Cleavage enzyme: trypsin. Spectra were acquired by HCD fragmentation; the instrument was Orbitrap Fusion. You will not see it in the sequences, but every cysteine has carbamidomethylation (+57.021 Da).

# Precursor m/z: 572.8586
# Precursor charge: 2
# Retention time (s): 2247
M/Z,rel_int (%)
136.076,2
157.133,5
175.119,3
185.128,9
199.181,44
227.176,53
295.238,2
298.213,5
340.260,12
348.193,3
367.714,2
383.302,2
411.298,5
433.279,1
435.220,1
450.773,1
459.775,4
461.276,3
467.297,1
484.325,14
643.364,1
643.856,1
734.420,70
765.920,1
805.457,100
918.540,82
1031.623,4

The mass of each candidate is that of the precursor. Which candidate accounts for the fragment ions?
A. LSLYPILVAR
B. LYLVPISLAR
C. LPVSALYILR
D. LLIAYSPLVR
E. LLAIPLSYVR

The answer is LLIAYSPLVR, option D. Matched b and y ions per candidate: 2 for A, 2 for B, 2 for C, 11 for D and 9 for E.

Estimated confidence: almost certain
Assigned peaks: 175.119 y1; 484.325 y4; 734.420 y6; 367.714 y6²⁺; 805.457 y7; 918.540 y8; 459.775 y8²⁺; 1031.623 y9; 227.176 b2; 340.260 b3; 411.298 b4; 467.297 y4-NH3; 450.773 y8-H2O²⁺; 199.181 a2; 383.302 a4; 157.133 int. IA-CO; 185.128 int. IA; 298.213 int. LIA; 348.193 int. IAY; 461.276 int. LIAY; 136.076 imm Y